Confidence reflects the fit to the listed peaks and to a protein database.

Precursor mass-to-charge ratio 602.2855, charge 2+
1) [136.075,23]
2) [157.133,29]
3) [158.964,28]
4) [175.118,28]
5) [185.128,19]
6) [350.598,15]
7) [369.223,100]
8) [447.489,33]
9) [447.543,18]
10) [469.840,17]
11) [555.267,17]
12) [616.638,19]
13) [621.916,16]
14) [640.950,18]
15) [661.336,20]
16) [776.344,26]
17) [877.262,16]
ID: LADQDYEPPR - 99%
Molecular formula: C52H78N14O19; Calculated mass: 1202.5568 Da; Bonds covered: 5 of 9; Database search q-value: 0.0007; From protein: Fer-1-like protein 6 (FER1L6, Q2WGJ9); Organism: Homo sapiens; Measured neutral mass: 1202.556 Da
Peak annotations: 175.12: y1, 369.22: y3, 661.34: y5, 776.34: y6, 185.13: b2, 157.13: a2, 136.08: Y immonium

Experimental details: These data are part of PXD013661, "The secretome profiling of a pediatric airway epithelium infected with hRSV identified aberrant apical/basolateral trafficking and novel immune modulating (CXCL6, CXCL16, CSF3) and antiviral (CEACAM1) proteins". Taxonomy: Homo sapiens. Protease for the digest: trypsin. Mass spectrometer: Q Exactive. Fragmentation method: HCD.